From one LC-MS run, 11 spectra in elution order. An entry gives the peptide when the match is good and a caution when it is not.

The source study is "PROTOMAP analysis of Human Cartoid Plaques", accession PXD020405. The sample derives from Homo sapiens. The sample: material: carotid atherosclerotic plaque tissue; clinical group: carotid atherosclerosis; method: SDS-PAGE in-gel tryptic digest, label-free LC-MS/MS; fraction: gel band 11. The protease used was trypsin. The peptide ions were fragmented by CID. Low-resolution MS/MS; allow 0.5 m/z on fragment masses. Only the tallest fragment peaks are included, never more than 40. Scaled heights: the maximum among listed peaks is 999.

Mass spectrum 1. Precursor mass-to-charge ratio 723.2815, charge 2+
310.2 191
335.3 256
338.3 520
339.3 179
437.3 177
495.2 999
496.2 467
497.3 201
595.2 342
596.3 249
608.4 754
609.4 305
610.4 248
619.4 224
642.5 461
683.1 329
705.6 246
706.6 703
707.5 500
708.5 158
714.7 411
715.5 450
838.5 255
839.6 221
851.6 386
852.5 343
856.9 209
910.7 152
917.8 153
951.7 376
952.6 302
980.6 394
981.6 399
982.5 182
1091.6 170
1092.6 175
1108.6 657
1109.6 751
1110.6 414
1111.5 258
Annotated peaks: 335.3 = y2; 495.2 = y3; 608.4 = y4; 851.6 = y6; 980.6 = y7; 1108.6 = y8; 338.3 = b2; 595.2 = b4; 838.5 = b6; 951.7 = b7; 1091.6 = y8-NH3; 310.2 = a2; 705.6 = b5-H2O or y5-H2O; 714.7 = precursor-H2O++; 609.4 = y4 isotope
Likeliest peptide: YC(pam)QEQDLC(cam)C(cam)R
Match confidence: 75%

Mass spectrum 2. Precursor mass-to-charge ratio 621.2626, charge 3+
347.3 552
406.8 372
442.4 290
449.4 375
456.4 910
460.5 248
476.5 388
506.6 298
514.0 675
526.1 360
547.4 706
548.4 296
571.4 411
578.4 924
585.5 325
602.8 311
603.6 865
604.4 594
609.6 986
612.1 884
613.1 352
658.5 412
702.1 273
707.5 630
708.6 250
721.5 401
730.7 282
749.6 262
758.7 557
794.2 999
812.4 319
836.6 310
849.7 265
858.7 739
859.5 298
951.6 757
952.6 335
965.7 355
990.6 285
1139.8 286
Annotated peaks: -
Likeliest peptide: unassigned

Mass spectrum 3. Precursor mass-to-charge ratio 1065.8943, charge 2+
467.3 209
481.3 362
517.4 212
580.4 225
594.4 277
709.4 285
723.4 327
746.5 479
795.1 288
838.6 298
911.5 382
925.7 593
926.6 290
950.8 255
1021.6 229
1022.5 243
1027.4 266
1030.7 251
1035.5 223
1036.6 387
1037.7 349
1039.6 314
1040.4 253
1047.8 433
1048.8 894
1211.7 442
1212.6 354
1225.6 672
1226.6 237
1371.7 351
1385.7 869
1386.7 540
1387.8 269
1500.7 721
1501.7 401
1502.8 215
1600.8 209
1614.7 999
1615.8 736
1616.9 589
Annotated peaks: 481.3 = y3; 594.4 = y4; 723.4 = y5; 838.6 = y6; 925.7 = y7; 1225.6 = y10; 1385.7 = y11; 1500.7 = y12; 1614.7 = y13; 950.8 = y16++; 1030.7 = y17++; 517.4 = b5; 746.5 = b7; 1035.5 = y8-H2O; 1021.6 = y17-H2O++; 926.6 = y7 isotope; 1226.6 = y10 isotope; 1386.7 = y11 isotope; 1501.7 = y12 isotope; 1615.8 = y13 isotope
Likeliest peptide: AC(cam)DGINDC(cam)GDQSDELC(pam)C(cam)K
Match confidence: 75%

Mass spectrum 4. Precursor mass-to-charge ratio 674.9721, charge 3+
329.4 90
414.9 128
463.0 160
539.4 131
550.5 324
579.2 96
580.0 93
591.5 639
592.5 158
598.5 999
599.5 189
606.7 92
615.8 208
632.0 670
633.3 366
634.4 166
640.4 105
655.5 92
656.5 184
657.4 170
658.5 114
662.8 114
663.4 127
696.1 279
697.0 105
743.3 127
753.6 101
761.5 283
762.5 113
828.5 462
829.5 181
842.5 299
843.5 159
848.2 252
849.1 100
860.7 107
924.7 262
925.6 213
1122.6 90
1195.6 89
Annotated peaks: 633.3 = y5; 761.5 = y6; 924.7 = y7; 463.0 = y7++; 591.5 = y9++; 848.2 = y13++; 329.4 = b3; 539.4 = b5; 842.5 = b7; 550.5 = b9++; 632.0 = b10++; 696.1 = b11++; 753.6 = b12++; 860.7 = b14++; 634.4 = y5 isotope; 762.5 = y6 isotope; 843.5 = b7 isotope
Likeliest peptide: DGRPLC(pam)EPC(cam)YQDTLER
Match confidence: 85%
PTMs: propionamide on C6 and carbamidomethylation on C9
Source protein: Filamin-binding LIM protein 1 (FBLIM1, Q8WUP2)

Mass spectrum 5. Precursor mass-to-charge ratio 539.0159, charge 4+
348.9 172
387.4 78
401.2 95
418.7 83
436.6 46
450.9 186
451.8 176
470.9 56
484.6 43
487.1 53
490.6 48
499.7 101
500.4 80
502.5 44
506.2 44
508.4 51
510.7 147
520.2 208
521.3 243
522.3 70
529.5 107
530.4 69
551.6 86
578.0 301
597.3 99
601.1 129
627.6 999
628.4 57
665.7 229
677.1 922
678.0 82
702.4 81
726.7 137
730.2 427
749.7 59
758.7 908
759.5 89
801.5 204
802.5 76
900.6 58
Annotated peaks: 470.9 = y8++; 520.2 = y9++; 578.0 = y10++; 627.6 = y11++; 418.7 = y11+++; 677.1 = y12++; 726.7 = y13++; 702.4 = b6; 801.5 = b7; 900.6 = b8; 802.5 = b7 isotope
Likeliest peptide: TPEVTC(pam)VVVDVSHEDPEVK
Match confidence: 35%

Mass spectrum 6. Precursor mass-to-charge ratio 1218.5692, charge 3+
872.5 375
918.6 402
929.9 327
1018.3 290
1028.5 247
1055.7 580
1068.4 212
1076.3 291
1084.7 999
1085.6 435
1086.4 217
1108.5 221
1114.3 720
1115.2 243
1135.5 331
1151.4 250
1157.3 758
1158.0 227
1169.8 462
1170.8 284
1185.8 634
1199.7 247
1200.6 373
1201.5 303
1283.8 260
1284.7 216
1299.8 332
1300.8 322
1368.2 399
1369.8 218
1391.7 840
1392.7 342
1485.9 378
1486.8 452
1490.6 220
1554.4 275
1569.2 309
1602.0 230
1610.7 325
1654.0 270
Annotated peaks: 918.6 = y8; 1055.7 = y9; 1283.8 = y11; 1485.9 = y13; 929.9 = y16++; 1114.3 = y29+++; 1157.3 = y30+++; 872.5 = b8; 1028.5 = b9; 1084.7 = b19++; 1185.8 = b21++; 1299.8 = b23++; 1368.2 = b24++; 1610.7 = b28++; 1654.0 = b29++; 1169.8 = b31+++; 1018.3 = b18-H2O++; 1284.7 = y11 isotope
Likeliest peptide: SPEGEQEDRPGLHAYEKEDSDEVHLEELSLSK isolated at M+1
Match confidence: 85%
PTMs: none
Source protein: Lymphocyte-specific protein 1 (LSP1, P33241)

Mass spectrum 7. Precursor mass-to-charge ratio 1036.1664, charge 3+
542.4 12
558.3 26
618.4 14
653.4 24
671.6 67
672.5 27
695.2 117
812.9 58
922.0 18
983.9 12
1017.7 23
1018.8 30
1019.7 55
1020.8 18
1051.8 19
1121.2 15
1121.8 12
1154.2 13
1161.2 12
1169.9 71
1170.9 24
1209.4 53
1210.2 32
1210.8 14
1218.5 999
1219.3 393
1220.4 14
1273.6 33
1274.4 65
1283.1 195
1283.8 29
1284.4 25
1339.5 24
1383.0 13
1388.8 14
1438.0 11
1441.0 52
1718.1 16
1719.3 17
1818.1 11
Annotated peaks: 695.2 = y12++; 1218.5 = y23++; 812.9 = y23+++; 1283.1 = y24++; 1441.0 = y27++; 542.4 = b5; 671.6 = b6; 1019.7 = y19-H2O++; 653.4 = b6-H2O; 672.5 = b6 isotope
Likeliest peptide: LLDSLEPPGEPGPSTN(deam)IPENDTVDGREEK
Match confidence: 50%
Not ruled out: LLDSLEPPGEPGPSTNIPEN(deam)DTVDGREEK (confidence 25%)
The site of the modification is ambiguous.

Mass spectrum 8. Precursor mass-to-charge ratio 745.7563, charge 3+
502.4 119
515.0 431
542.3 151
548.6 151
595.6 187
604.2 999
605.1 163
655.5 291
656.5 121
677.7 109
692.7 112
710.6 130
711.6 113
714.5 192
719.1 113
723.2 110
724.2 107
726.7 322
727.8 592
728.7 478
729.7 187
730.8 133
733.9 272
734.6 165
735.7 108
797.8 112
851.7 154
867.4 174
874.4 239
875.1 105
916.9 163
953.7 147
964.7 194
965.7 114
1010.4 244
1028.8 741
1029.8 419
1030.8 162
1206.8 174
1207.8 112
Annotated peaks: 502.4 = y5; 1028.8 = y10; 515.0 = y10++; 692.7 = y13++; 797.8 = y15++; 851.7 = b7; 964.7 = b8; 1206.8 = b10; 604.2 = b10++; 867.4 = b15++; 916.9 = b16++; 710.6 = a6; 965.7 = b8 isotope; 1029.8 = y10 isotope; 1207.8 = b10 isotope
Likeliest peptide: IEERLPILNQPSTQIVANAK isolated at M+1
Match confidence: 55%
Not ruled out: IEERLPILN(deam)QPSTQIVANAK (confidence 10%)
Either deamidation, or the instrument picked a heavier isotope.

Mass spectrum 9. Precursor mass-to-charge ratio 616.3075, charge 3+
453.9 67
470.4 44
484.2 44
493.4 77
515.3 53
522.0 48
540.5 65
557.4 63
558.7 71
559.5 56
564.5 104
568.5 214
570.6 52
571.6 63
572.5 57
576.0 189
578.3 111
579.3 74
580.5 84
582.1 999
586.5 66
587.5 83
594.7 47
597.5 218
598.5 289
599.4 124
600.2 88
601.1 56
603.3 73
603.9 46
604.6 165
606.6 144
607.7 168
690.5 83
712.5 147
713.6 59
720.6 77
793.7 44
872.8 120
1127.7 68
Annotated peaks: 493.4 = y4; 720.6 = y6; 453.9 = y7++; 568.5 = y9++; 470.4 = b4; 712.5 = b6; 1127.7 = b9; 564.5 = b9++
Likeliest peptide: LDLQEINN(deam)WVQAQM(ox)K
Match confidence: 40%
Not ruled out: LDLQEIN(deam)NWVQAQM(ox)K (confidence 25%)
The site of the modification is ambiguous.

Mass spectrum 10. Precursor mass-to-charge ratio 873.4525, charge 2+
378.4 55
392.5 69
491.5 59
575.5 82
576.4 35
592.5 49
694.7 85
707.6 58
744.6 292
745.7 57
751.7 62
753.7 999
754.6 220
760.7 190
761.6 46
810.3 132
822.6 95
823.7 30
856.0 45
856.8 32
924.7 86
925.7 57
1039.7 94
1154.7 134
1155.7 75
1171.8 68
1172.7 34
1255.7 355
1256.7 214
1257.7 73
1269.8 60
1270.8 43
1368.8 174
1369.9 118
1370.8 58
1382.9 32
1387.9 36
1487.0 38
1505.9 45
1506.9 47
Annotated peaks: -
Likeliest peptide: no confident match

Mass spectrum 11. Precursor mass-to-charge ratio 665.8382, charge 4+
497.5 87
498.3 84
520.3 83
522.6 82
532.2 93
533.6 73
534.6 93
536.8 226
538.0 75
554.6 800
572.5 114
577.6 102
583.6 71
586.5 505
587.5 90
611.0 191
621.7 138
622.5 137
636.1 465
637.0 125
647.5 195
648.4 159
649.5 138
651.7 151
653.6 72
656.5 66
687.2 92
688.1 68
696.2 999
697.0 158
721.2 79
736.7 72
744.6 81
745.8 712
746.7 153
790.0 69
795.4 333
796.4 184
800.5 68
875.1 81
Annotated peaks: 532.2 = y6; 647.5 = y7; 554.6 = y11++; 611.0 = y12++; 696.2 = y14++; 745.8 = y15++; 795.4 = y16++; 875.1 = y17++; 621.7 = y18+++; 536.8 = b8++; 586.5 = b9++; 636.1 = b10++; 721.2 = b12++; 736.7 = y15-H2O++
Likeliest peptide: TC(pam)EEHQLC(cam)VVAVLPHILDTGAAGR
Match confidence: 35%